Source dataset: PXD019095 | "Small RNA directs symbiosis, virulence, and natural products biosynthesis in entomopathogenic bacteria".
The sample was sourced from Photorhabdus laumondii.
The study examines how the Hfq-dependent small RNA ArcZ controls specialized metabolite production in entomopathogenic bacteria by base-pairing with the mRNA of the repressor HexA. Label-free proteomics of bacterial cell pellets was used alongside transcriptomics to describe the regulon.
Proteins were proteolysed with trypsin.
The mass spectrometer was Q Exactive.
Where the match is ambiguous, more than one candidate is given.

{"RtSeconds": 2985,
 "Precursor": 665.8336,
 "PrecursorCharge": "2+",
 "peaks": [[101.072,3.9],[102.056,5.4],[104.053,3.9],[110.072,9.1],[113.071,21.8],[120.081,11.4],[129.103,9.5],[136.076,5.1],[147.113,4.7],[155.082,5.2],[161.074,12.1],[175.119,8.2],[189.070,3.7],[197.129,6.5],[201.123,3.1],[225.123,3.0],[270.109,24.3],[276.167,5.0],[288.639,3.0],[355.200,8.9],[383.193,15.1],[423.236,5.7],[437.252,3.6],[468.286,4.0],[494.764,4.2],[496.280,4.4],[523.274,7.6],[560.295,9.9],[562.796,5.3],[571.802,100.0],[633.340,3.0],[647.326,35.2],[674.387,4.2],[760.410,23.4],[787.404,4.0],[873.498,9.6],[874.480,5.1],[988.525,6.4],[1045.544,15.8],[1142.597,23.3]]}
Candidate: GMPGDLLSHFTR (99%)
Modifications: none; Elemental formula: C58H91N17O17S; Error: +2.0 ppm; Matched intensity: 79%; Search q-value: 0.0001; Precursor neutral mass: 1329.653 Da; Stretches of unproven order: G1-M2
Ion assignments:
y1	175.12
y2	276.17
y3	423.24
y4	560.30
y5	647.33
y6	760.41
y7	873.50
y7²⁺	437.25
y8	988.53
y8²⁺	494.76
y9	1045.54
y9²⁺	523.27
y10	1142.60
y10²⁺	571.80
b2	189.07
y10-H2O²⁺	562.80
a2	161.07
int(PG)	155.08
int(LS)	201.12
int(PGD)	270.11
int(PGDL)	383.19
int(PGDLL)	496.28
M immonium	104.05
H immonium	110.07
F immonium	120.08